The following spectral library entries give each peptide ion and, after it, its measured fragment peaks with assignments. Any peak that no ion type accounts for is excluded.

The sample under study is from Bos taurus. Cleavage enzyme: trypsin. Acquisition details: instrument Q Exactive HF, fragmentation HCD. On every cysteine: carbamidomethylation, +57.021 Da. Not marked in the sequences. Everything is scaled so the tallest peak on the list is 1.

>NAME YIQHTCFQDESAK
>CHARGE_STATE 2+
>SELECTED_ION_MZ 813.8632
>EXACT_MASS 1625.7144
110.0713 [0.425] [imm H]
129.1022 [0.194] [y1-H2O]
136.0756 [0.491] [imm Y]
147.1129 [0.278] [y1]
218.1515 [0.143] [y2]
242.1508 [0.124] [int. IQ]
249.1597 [1.000] [a2]
266.1248 [0.088] [int. QH]
277.1543 [0.352] [b2]
305.1821 [0.216] [y3]
405.2101 [0.115] [b3]
434.2240 [0.175] [y4]
514.2781 [0.094] [a4]
542.2738 [0.094] [b4]
549.2528 [0.143] [y5]
602.7523 [0.141] [y10-H2O^2]
611.7609 [0.255] [y10^2]
643.3283 [0.106] [b5]
666.7833 [0.239] [y11-H2O^2]
667.2733 [0.279] [y11-NH3^2]
677.3107 [0.119] [y6]
804.8583 [0.215] [p-H2O^2]
805.3480 [0.144] [p-NH3^2]
824.3795 [0.130] [y7]
984.3998 [0.244] [y8]
1085.4580 [0.515] [y9]
1193.5032 [0.132] [b9]
1204.5061 [0.092] [y10-H2O]
1222.5093 [0.406] [y10]
1333.5533 [0.108] [y11-NH3]
1350.5850 [0.107] [y11]
//
Confidence: high

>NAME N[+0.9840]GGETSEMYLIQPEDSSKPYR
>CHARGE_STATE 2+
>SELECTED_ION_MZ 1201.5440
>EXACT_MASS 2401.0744
175.1185 [0.079] [y1]
244.0937 [0.049] [int. GGE]
359.1187 [0.083] [b4]
435.2348 [0.178] [y3]
442.1591 [0.050] [b5-H2O]
443.1480 [0.044] [b5-NH3]
460.1666 [0.059] [b5]
658.2244 [0.095] [b7-H2O]
676.2426 [0.069] [b7]
737.3953 [0.174] [y6]
789.2766 [0.085] [b8-H2O]
807.2862 [0.147] [b8]
852.4212 [0.111] [y7]
952.3335 [0.089] [b9-H2O]
970.3459 [0.185] [b9]
1022.4785 [0.051] [y17^2]
1078.5126 [1.000] [y9]
1083.4344 [0.198] [b10]
1144.0392 [0.059] [y20^2]
1188.5575 [0.131] [y10-H2O]
1189.5576 [0.246] [y10-NH3]
1193.0280 [0.082] [p-NH3^2]
1196.5288 [0.056] [b11]
1206.5741 [0.564] [y10]
1319.6532 [0.450] [y11]
1432.7389 [0.310] [y12]
1595.7874 [0.241] [y13]
1726.8561 [0.151] [y14]
//
Confidence: high

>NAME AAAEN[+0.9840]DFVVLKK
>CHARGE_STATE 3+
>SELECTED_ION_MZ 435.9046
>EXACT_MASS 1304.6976
115.0867 [1.000] [a2]
120.0809 [0.411] [imm F]
129.1023 [0.478] [y1-H2O]
130.0854 [0.143] [y1-NH3]
143.0816 [0.810] [b2]
147.1128 [0.283] [y1]
214.1205 [0.096] [b3]
257.1966 [0.095] [y2-H2O]
275.2080 [0.455] [y2]
346.2112 [0.098] [int. FVV]
378.1319 [0.087] [int. N[+0.9840]DF]
388.2917 [0.485] [y3]
461.2414 [0.071] [int. DFVV]
477.2010 [0.135] [int. N[+0.9840]DFV]
482.2793 [0.175] [y8^2]
487.3585 [0.632] [y4]
537.7936 [0.212] [y9-H2O^2]
546.8015 [0.068] [y9^2]
582.3248 [0.092] [y10^2]
586.4263 [0.385] [y5]
733.4921 [0.277] [y6]
848.5198 [0.180] [y7]
946.5226 [0.072] [y8-NH3]
963.5515 [0.505] [y8]
1092.5796 [0.099] [y9]
//
Confidence: high

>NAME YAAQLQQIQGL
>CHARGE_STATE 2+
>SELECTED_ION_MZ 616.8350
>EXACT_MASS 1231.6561
132.1020 [0.507] [y1]
136.0755 [0.399] [imm Y]
189.1234 [1.000] [y2]
207.1127 [0.440] [a2]
235.1078 [0.846] [b2]
271.1406 [0.300] [int. AAQ]
299.1715 [0.840] [y3-H2O]
300.1538 [0.319] [y3-NH3]
306.1439 [0.216] [b3]
317.1820 [0.303] [y3]
370.2074 [0.579] [int. QLQ]
384.2212 [0.199] [int. AAQL]
434.2010 [0.532] [b4]
547.2857 [0.493] [b5]
658.3152 [0.248] [b6-NH3]
675.3477 [0.483] [b6]
786.3746 [0.227] [b7-NH3]
803.4022 [0.594] [b7]
916.4874 [0.191] [b8]
//
Confidence: high